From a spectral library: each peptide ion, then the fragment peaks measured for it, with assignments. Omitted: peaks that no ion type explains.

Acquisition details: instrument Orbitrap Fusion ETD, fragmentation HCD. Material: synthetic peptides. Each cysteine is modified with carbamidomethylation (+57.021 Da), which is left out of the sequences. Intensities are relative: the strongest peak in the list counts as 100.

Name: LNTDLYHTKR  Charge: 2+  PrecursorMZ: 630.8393
110.071:6 = imm H
175.119:40 = y1
200.138:12 = a2
211.107:20 = b2-NH3
216.097:12 = internal-NT
228.134:60 = b2
303.213:12 = y2
329.182:11 = b3
331.125:10 = internal-NTD
352.696:7 = y5^2+
404.261:38 = y3
409.235:21 = y6^2+
426.198:9 = b4-H2O
427.181:9 = b4-NH3
444.208:30 = b4
466.750:15 = y7^2+
508.271:28 = y8-H2O^2+
517.274:84 = y8^2+
529.301:8 = a5
541.320:76 = y4
557.288:10 = b5
565.289:33 = y9-H2O^2+
574.295:95 = y9^2+
621.832:67 = p-H2O^2+
704.383:94 = y5
817.467:71 = y6
857.422:9 = b7
932.494:68 = y7
1033.543:100 = y8
1086.552:9 = b9
1147.588:21 = y9
Certainty: high

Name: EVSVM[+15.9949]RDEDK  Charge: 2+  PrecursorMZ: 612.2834
129.102:17 = y1-H2O
130.086:13 = y1-NH3
147.113:23 = y1
201.123:57 = a2
211.106:8 = b2-H2O
229.117:10 = b2
262.139:30 = y2
298.139:9 = b3-H2O
373.170:9 = y3-H2O
391.181:8 = y3
466.230:17 = y8-CH4SO^2+
498.227:28 = y8^2+
498.722:6 = y8^2+ M+1
515.761:6 = y9-CH4SO^2+
547.757:10 = y9^2+
580.282:100 = p-CH4SO^2+
603.276:79 = p-H2O^2+
603.770:23 = p-NH3^2+
745.346:11 = y6-CH4SO
809.335:8 = y6
833.372:8 = b7
844.417:6 = y7-CH4SO
898.415:6 = b8-CH4SO
908.405:8 = y7
931.443:27 = y8-CH4SO
962.416:10 = b8
977.428:8 = y8-H2O
995.443:42 = y8
1013.444:11 = b9-CH4SO
1059.441:7 = b9-H2O
1077.440:14 = b9
Certainty: high